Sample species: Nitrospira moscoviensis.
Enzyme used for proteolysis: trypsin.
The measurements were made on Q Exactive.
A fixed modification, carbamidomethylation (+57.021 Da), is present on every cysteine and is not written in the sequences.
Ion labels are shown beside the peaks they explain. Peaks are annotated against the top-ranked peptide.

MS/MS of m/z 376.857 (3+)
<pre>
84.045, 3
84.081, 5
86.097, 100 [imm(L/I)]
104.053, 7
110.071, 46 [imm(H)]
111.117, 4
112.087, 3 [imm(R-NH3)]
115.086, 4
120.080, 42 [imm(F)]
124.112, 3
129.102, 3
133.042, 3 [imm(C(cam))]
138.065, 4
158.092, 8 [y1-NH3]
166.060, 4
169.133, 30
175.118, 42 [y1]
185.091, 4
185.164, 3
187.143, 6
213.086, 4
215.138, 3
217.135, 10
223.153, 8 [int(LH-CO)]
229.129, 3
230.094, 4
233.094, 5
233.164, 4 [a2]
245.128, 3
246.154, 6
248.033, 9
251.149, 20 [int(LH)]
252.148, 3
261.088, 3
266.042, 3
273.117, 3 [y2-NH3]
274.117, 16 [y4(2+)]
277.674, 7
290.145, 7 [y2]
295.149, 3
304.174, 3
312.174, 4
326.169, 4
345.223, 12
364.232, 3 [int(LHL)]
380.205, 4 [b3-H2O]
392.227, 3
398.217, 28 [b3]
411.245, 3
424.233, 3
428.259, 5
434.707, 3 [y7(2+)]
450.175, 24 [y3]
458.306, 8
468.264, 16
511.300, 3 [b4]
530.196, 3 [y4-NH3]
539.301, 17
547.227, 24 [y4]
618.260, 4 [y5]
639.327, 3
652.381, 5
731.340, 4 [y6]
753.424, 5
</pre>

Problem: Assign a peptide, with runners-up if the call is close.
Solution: FLHLAPCDR, probability 99%
Apparently also in the isolation window: LMETLAGVHR [z=3] - b2 245.128, y2 312.174, y3 411.245, y4 468.264, y5 539.301, y6 652.381